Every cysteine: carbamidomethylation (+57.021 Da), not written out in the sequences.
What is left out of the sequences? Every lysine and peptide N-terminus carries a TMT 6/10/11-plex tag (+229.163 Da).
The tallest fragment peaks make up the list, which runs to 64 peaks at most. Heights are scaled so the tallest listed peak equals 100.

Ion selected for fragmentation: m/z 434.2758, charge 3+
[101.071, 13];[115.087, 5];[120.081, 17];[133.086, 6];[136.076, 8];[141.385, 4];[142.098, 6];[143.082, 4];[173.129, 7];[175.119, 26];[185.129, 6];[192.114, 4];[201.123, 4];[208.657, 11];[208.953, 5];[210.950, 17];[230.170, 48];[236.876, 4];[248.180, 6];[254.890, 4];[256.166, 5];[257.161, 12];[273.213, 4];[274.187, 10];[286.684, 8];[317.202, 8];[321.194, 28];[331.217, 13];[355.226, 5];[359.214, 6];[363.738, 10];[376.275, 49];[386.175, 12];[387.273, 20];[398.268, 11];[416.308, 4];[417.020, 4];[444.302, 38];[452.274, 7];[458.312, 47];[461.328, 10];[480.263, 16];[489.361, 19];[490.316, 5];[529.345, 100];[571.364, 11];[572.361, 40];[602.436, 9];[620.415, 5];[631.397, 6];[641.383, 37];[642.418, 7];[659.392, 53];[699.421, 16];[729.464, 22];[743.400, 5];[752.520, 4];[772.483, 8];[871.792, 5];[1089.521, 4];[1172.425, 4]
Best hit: TIQSLAAIVR - 99%
Modifications: only the fixed ones
Chemical formula: C55[13C]4H106N15[15N]O16
Precursor mass error: -1.7 ppm
Backbone bonds with an ion: 9 of 9
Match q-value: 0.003
Protein match: Guanine nucleotide-binding protein G(o) subunit alpha (Gnao1, P18872)
Observed mass: 1299.806 Da
Specificity: one end was not made by the enzyme
What each peak is: 175.119 = y1 +R; 274.187 = y2 +V; 387.273 = y3 +I; 458.312 = y4 +A; 529.345 = y5 +A; 729.464 = y7 +SL; 331.217 = b1 +T; 444.302 = b2 +I; 572.361 = b3 +Q; 659.392 = b4 +S; 772.483 = b5 +L; 257.161 = y2-NH3; 641.383 = b4-H2O; 416.308 = a2; 631.397 = a4; 115.087 = int AA-CO; 143.082 = int AA; 173.129 = int SL-CO; 185.129 = int LA; 201.123 = int SL; 256.166 = int LAA; 101.071 = Q immonium; 230.170 = whole tag

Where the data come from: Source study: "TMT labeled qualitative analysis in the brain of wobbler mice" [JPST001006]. In terms of species, the sample is from Mus musculus. Recorded for this sample: material: brain; tmt mix: wobbler and wild type; fraction: 5. Proteins were cut into peptides with trypsin. Note that the instrument was Q Exactive.